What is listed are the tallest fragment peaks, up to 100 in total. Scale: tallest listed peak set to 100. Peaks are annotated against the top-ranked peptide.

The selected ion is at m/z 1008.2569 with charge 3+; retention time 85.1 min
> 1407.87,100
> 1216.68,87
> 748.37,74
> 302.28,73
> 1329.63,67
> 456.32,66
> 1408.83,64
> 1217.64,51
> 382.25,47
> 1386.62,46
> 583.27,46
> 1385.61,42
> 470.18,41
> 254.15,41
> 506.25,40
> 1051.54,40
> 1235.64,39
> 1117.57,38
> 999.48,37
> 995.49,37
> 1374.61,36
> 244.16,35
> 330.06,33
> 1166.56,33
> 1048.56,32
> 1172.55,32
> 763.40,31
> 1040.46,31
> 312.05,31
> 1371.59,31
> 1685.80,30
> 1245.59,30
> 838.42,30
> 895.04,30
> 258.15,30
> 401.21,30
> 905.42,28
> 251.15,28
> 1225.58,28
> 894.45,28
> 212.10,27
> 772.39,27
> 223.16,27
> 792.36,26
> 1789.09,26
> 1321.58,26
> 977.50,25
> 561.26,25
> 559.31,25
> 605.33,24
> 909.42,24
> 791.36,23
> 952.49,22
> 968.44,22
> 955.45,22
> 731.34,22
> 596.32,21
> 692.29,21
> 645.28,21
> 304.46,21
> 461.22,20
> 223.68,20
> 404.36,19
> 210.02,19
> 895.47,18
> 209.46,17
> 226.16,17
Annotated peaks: 456.32 [y4] | 559.31 [b11-18^2+] | 763.40 [b7] | 895.04 [y17^2+] | 1048.56 [b10] | 1216.68 [b12-18] | 1217.64 [b12-17] | 1407.87 [y13] | 1789.09 [y17]
Call: IGQVHLDTLASVPGVKPVIISDVVEPVLK, probability 60%
Observed mass: 3021.749 Da

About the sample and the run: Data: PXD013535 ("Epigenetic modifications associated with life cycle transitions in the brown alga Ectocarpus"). This sample is of Ectocarpus siliculosus origin. Conditions of this sample: strain: Ec32; material: histones from isolated nuclei; extract: acid-extracted histones, SDS-PAGE gel band, protease digest. The proteins were cleaved with trypsin. Which instrument and fragmentation? Q Exactive HF-X and HCD.